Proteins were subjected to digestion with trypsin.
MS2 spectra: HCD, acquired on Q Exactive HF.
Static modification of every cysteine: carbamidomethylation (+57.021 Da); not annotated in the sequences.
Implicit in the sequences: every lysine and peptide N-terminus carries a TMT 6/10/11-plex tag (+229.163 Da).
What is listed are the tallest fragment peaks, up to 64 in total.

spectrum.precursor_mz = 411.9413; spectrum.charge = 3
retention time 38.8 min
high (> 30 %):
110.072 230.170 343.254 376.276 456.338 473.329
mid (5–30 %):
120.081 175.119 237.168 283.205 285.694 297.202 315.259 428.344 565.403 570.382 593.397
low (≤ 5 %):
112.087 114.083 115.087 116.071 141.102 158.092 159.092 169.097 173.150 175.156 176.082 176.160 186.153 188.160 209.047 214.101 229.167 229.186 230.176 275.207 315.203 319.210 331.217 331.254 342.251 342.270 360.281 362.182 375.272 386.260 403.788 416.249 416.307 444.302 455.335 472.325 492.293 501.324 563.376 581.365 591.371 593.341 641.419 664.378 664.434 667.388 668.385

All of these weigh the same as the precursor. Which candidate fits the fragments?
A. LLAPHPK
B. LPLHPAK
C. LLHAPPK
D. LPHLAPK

Choice C (LLHAPPK).

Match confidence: 99%
Identified fragments: {"110.07": "immonium H", "141.10": "int AP-CO", "169.10": "int AP", "230.17": "whole tag", "237.17": "y2^2", "285.69": "y3^2", "297.20": "b3^2", "315.26": "a1", "343.25": "b1", "376.28": "y1", "428.34": "a2", "456.34": "b2", "473.33": "y2", "565.40": "a3", "570.38": "y3", "593.40": "b3", "641.42": "y4", "664.43": "b4"}